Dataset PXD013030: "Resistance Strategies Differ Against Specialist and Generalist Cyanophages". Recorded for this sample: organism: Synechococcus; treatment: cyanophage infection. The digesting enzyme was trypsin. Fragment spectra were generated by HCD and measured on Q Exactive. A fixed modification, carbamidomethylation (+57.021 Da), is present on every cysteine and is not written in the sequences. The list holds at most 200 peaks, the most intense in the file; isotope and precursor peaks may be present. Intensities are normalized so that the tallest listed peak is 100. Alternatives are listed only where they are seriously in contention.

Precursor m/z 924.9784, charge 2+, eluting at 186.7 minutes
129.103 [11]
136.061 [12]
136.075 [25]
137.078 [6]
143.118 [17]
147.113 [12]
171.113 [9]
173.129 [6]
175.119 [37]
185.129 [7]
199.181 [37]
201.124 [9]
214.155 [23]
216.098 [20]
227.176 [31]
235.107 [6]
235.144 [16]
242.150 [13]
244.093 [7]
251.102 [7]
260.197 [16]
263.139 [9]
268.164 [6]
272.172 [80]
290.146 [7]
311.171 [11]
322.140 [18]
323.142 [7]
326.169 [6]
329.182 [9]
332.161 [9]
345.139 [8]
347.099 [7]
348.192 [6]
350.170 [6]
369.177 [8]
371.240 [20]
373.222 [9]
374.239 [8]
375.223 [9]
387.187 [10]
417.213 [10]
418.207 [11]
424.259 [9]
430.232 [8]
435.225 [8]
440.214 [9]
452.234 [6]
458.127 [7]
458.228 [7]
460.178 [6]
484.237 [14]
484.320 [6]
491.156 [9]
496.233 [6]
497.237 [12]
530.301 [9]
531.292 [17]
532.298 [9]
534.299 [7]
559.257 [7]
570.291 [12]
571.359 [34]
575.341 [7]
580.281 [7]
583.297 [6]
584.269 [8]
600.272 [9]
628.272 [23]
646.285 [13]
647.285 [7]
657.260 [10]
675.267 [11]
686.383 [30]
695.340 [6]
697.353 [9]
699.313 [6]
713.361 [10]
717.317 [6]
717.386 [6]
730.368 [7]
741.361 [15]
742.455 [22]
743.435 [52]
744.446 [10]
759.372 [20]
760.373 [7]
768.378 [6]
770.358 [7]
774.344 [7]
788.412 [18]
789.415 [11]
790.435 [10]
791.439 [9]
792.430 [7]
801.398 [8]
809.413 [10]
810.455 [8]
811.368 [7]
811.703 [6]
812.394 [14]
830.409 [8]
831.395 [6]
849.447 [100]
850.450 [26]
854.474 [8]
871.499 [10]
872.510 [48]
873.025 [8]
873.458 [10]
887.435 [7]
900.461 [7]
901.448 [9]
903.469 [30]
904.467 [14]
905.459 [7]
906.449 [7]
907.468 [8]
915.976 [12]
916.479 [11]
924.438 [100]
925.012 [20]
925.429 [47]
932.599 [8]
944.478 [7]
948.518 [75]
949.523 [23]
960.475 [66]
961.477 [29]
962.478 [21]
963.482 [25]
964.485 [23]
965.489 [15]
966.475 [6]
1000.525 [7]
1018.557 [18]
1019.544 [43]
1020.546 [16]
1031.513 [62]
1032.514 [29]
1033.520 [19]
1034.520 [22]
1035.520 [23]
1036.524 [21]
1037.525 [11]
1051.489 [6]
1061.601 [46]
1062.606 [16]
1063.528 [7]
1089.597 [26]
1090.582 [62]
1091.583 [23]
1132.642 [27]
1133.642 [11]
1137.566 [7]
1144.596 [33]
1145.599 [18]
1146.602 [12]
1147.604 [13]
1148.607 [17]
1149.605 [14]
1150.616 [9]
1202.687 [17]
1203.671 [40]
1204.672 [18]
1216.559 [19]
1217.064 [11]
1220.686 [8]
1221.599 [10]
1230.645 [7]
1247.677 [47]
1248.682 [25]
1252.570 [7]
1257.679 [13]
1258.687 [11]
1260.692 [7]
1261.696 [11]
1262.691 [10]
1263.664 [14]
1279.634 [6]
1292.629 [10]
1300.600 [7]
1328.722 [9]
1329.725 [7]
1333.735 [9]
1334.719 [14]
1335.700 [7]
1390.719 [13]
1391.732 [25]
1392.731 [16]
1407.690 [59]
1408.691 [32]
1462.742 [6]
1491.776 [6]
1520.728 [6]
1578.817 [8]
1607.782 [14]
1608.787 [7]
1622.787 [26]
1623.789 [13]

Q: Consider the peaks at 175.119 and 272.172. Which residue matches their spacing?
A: The step is 97.053; proline (P) has residue mass 97.053 and matches it.

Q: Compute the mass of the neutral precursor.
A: 1847.942 Da. Working: subtract the proton mass 1.00728 from the m/z, then multiply by 2.

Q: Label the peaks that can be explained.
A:
- Y immonium, 136.075
- Y immonium M+1, 137.078
- y1, 175.119
- a2, 199.181
- b2, 227.176
- y2, 272.172
- internal LSQ-H2O, 311.171
- internal LSQ, 329.182
- y3, 371.240
- b4-H2O, 424.259
- y4, 484.320
- internal SQCD, 491.156
- y5, 571.359
- y6, 686.383
- y12-H2O^2, 695.340
- b6-H2O, 699.313
- b6, 717.317
- y13-H2O^2, 759.372
- y13^2, 768.378
- b7-H2O, 770.358
- y7, 849.447
- y7 M+1, 850.450
- b8, 901.448
- precursor-H2O^2, 915.976
- precursor-H2O^2 M+1, 916.479
- y8, 948.518
- y8 M+1, 949.523
- b9, 1000.525
- y9, 1061.601
- y9 M+1, 1062.606
- y10, 1132.642
- y10 M+1, 1133.642
- y11-NH3, 1230.645
- y11, 1247.677
- y11 M+1, 1248.682
- y12, 1407.690
- y12 M+1, 1408.691
- y14, 1622.787
- y14 M+1, 1623.789

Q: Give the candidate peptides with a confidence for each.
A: LLSQCDALVYDSLVPR (prob. 99%)

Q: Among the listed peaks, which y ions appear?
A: y1, y2, y3, y4, y5, y6, y7, y8, y9, y10, y11, y12, y13 and y14.